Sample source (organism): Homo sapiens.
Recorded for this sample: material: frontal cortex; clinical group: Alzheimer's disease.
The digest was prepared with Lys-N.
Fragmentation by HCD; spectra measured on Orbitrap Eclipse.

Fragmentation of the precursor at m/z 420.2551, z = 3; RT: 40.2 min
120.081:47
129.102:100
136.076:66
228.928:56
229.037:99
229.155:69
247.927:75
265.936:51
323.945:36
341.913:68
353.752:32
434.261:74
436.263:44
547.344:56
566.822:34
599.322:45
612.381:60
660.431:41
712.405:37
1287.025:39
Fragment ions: 434.261 y4, 547.344 y5 +I, 660.431 y6 +I, 436.263 b4, 599.322 b5 +Y, 712.405 b6 +I, 129.102 y1-H2O, 136.076 imm(Y)
Sequence: KVHAYIISSLK - good
PTMs: none
Elemental formula: C59H99N15O15
Calculated mass: 1257.7445 Da
Mass error: -0.8 ppm
Matched intensity: 41%
Backbone bonds with an ion: 4 of 10
Stretches of unproven order: K1-A4, S8-K11